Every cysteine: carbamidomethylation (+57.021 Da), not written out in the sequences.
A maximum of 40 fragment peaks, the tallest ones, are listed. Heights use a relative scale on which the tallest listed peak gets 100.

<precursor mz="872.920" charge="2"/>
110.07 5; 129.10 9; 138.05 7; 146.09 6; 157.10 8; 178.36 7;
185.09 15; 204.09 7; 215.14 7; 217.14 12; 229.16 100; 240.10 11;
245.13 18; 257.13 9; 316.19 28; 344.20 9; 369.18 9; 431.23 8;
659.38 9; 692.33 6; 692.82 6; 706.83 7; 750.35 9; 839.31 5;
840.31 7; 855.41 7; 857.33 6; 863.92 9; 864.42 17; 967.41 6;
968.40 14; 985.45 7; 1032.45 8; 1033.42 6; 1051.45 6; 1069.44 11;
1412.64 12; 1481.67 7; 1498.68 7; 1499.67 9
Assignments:
mz,ion
229.16,y_2
316.19,y_3
659.38,y_6
257.13,b_2
240.10,b_2-NH3
839.31,b_7-H2O
967.41,b_8-H2O
968.40,b_8-NH3
1069.44,b_9-NH3
1412.64,b_12-NH3
1498.68,b_13-H2O
1499.67,b_13-NH3
863.92,prec-H2O++
157.10,int SP-CO
185.09,int SP
217.14,int PF-CO
245.13,int PF
344.20,int PFV
431.23,int PFVS
110.07,H immonium
864.42,prec-H2O++ isotope
Peptide candidates:
1) QQCDTSHKTPFVSPL (confidence 90%)
Modifications: only the fixed ones; Elemental formula: C75H117N21O25S; Order not shown by the fragments: C3-T9, P10-V12, P14-L15

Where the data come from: Sample organism: Homo sapiens. The study assesses protamine isoforms and post-translational modifications in human sperm to find how they differ in infertile men with reduced sperm motility or low sperm count. Sperm from fertile normozoospermic men, infertile asthenozoospermic men and infertile oligoasthenoteratozoospermic men were analysed by top-down and bottom-up LC-MS. These bottom-up runs digest gel-isolated protamine bands with trypsin, chymotrypsin or elastase. Experimental condition: material: sperm; extract: acid-extracted protamines, gel bands of protamine 1 and 2. The digest was prepared with trypsin. Instrument of acquisition: Orbitrap Fusion Lumos.